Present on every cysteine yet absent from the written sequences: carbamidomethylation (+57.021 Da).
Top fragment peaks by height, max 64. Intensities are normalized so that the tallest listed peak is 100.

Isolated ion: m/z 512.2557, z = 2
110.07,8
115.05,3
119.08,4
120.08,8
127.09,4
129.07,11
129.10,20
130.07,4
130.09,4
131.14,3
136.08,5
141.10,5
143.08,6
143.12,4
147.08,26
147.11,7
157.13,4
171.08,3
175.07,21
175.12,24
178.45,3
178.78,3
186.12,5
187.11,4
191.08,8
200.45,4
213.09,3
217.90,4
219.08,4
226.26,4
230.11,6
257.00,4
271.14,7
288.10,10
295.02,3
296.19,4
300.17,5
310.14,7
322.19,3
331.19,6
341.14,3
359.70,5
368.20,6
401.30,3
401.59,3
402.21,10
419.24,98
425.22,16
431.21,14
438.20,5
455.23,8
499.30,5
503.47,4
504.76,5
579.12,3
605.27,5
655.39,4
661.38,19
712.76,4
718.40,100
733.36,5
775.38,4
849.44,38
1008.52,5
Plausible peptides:
  SSMGK(gg)PFR | very high, 99%
Theoretical neutral mass: 1022.4967 Da; Intensity explained: 66%; Protein: Ribosomal protein (A0A0F7SE76); Residues: 210-217; Observed mass: 1022.497 Da; Order not shown by the fragments: none
Fragment annotation:
110.07,8 = ?
115.05,3 = ?
119.08,4 = ?
120.08,8 = imm(F)
127.09,4 = ?
129.07,11 = ?
129.10,20 = ?
130.07,4 = ?
130.09,4 = ?
131.14,3 = ?
136.08,5 = ?
141.10,5 = ?
143.08,6 = ?
143.12,4 = ?
147.08,26 = a2
147.11,7 = ?
157.13,4 = ?
171.08,3 = ?
175.07,21 = b2
175.12,24 = y1
178.45,3 = ?
178.78,3 = ?
186.12,5 = ?
187.11,4 = ?
191.08,8 = internal SM-CO
200.45,4 = ?
213.09,3 = ?
217.90,4 = ?
219.08,4 = internal SM
226.26,4 = ?
230.11,6 = ?
257.00,4 = ?
271.14,7 = ?
288.10,10 = b3-H2O
295.02,3 = ?
296.19,4 = ?
300.17,5 = internal GK(gg)
310.14,7 = ?
322.19,3 = y2
331.19,6 = y4^2
341.14,3 = ?
359.70,5 = y5^2
368.20,6 = ?
401.30,3 = ?
401.59,3 = ?
402.21,10 = y3-NH3
419.24,98 = y3
425.22,16 = y6^2
431.21,14 = internal MGK(gg)
438.20,5 = ?
455.23,8 = ?
499.30,5 = ?
503.47,4 = ?
504.76,5 = ?
579.12,3 = ?
605.27,5 = b5
655.39,4 = ?
661.38,19 = y4
712.76,4 = ?
718.40,100 = y5
733.36,5 = ?
775.38,4 = ?
849.44,38 = y6
1008.52,5 = ?

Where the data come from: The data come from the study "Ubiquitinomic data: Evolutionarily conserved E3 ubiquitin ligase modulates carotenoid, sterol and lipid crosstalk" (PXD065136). Derived from Phaffia rhodozyma. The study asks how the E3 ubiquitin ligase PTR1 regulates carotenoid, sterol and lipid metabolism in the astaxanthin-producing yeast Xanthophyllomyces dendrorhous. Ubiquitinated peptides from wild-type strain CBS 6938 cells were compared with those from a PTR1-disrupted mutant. Conditions of this sample: strain: CBS 6938; genotype: wild type; material: cells; time: 12 h culture; extract: K-ε-GG ubiquitin remnant peptide enrichment. Digestion was done with trypsin. Instrument = Q Exactive HF-X; fragmentation = HCD.